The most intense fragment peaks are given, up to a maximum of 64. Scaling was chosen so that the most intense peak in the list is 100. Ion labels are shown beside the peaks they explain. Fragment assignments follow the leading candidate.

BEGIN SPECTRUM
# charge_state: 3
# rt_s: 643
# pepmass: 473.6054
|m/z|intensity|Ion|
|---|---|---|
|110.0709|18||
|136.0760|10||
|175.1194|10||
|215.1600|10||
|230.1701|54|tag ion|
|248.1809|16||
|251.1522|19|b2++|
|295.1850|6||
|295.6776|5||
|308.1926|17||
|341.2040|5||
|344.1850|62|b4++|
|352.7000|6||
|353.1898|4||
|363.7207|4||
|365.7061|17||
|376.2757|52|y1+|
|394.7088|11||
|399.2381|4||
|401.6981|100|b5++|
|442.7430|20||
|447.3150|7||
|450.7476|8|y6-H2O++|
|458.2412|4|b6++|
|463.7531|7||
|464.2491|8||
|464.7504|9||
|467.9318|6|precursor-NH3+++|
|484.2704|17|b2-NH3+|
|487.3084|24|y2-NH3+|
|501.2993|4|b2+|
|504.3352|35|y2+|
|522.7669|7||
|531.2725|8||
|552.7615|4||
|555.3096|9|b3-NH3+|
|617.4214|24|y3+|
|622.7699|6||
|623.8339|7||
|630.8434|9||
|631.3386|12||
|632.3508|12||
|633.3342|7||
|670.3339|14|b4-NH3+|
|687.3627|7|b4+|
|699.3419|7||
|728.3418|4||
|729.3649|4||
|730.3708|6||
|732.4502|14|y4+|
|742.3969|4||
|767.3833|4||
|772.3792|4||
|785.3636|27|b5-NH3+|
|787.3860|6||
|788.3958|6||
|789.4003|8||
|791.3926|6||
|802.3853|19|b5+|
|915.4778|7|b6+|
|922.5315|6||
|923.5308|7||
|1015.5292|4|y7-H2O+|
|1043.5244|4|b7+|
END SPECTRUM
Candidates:
1) [+229.1629]-RDADDLQK[+229.1629], probability 0.98
Mods: a TMT 6/10/11-plex tag on the N-terminus and a TMT 6/10/11-plex tag on K8; Chemical formula: C54[13C]8H105N15[15N]2O20; Share of listed intensity explained: 60%; Cleavages seen: 5 of 7; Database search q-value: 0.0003; Taxon: Homo sapiens; Cleavage: one end was not made by the enzyme

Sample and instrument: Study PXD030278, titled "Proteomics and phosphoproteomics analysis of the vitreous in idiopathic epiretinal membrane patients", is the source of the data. The sample was sourced from Homo sapiens. Conditions of this sample: material: vitreous humor. Proteins were proteolysed with trypsin. Tandem mass spectra were obtained on Orbitrap Exploris 480 by means of HCD fragmentation.